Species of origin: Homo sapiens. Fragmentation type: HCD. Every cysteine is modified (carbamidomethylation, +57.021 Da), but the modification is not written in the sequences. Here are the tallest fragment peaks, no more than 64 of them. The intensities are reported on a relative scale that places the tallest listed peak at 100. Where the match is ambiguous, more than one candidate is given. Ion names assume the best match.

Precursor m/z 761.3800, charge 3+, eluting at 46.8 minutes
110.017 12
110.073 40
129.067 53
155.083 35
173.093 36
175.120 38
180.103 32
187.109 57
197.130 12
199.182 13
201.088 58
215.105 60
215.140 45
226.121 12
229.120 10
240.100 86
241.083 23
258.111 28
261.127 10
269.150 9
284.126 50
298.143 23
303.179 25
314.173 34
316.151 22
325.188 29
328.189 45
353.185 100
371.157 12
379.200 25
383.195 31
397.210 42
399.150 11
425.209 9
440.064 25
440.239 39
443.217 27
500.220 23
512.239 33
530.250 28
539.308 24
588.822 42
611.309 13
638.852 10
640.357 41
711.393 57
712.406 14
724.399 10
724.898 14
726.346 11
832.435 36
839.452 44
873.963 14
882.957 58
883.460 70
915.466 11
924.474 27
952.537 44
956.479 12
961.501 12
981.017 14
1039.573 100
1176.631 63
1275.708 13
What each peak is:
175.120 → y1 +R
303.179 → y2 +Q
440.239 → y3 +H
539.308 → y4 +V
640.357 → y5 +T
711.393 → y6 +A
839.452 → y7 +Q
952.537 → y8 +L
1039.573 → y9 +S
1176.631 → y10 +H
588.822 → y10^2
1275.708 → y11 +V
724.399 → y13^2 +AT
832.435 → y15^2 +SE
882.957 → y16^2 +T
956.479 → y17^2 +M(ox)
258.111 → b2 +EQ
873.963 → y16-18^2
924.474 → y17-64^2
240.100 → b2-18
241.083 → b2-17
353.185 → b3-18
500.220 → b4-18
155.083 → internal-AT-18
173.093 → internal-AT
201.088 → internal-EA
261.127 → internal-LM(ox)
110.073 → immonium H
724.898 → y13^2+i
883.460 → y16^2+i
Leading candidate: EQLM(ox)TSEATVHSLQATVHQR
Confidence: confident, 99%
Elemental formula: C94H156N30O34S | Calculated monoisotopic mass: 2281.1121 Da | Mass error: +2.7 ppm | Share of listed intensity explained: 59% | Bonds covered: 16 of 19 | Protein's organism: Homo sapiens | Observed mass: 2281.118 Da | Residues the ladder does not order: E1-Q2, S6-E7, A8-T9